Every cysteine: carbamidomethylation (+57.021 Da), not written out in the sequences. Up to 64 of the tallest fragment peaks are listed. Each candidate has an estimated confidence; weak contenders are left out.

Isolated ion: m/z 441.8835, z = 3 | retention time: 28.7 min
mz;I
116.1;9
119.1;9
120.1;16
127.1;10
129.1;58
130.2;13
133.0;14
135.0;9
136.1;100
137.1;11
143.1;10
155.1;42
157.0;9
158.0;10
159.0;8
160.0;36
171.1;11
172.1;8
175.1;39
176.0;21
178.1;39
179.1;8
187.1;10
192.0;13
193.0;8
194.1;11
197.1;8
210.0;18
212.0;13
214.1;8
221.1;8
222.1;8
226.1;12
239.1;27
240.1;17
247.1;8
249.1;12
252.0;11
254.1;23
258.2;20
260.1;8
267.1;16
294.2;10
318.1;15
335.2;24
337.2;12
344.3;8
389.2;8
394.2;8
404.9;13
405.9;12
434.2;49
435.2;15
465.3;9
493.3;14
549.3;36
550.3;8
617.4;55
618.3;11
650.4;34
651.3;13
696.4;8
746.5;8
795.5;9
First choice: EKPGVYTDVCR (99%)
Matched intensity: 38%
Bonds covered: 7 of 10
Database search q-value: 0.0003
Order taken from the database: E1-K2, G4-Y6
Interpreted peaks:
Imm-Y: 136.1
y3: 434.2
y1: 175.1
b3 2+: 178.1
y4: 549.3
y5: 650.4
y2: 335.2
b2: 258.2
y2-NH3: 318.1
y3 isotope: 435.2
b5-H2O: 493.3
y5 isotope: 651.3
b3-H2O: 337.2
b4-H2O: 394.2
y4 isotope: 550.3
b5-H2O 2+: 247.1

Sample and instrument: The proteins were cleaved with trypsin. Fragmented by HCD. Low-resolution MS/MS; allow 0.5 m/z on fragment masses.